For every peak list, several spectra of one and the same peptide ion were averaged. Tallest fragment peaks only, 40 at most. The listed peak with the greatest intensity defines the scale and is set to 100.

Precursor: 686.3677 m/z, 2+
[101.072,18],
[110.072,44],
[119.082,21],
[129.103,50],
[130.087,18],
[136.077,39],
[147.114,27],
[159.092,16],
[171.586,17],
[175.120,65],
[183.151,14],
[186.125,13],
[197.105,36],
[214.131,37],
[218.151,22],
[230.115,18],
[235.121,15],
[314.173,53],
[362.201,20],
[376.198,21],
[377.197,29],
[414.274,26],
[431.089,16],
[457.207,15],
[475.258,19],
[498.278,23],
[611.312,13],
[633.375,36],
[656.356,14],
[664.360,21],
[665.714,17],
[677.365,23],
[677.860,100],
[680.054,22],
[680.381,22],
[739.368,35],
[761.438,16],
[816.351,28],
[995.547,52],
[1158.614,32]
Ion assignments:
| m/z | ion |
|---|---|
| 175.120 | y1 |
| 633.375 | y5 |
| 761.438 | y6 |
| 995.547 | y8 |
| 498.278 | y8²⁺ |
| 1158.614 | y9 |
| 214.131 | b2 |
| 377.197 | b3 |
| 611.312 | b5 |
| 739.368 | b6 |
| 475.258 | b8²⁺ |
| 197.105 | b2-NH3 |
| 677.365 | precursor-H2O²⁺ |
| 677.860 | precursor-NH3²⁺ |
| 235.121 | PH internal |
| 101.072 | imm Q |
| 110.072 | imm H |
| 136.077 | imm Y |
Rank 1: GRYPHQPLFTR [confident]
PTMs: none | Formula: C63H94N20O15 | Theoretical neutral mass: 1370.7208 Da | Explained intensity: 56% | Taxon: Escherichia coli

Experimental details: organism=Escherichia coli. The fragments were produced by HCD.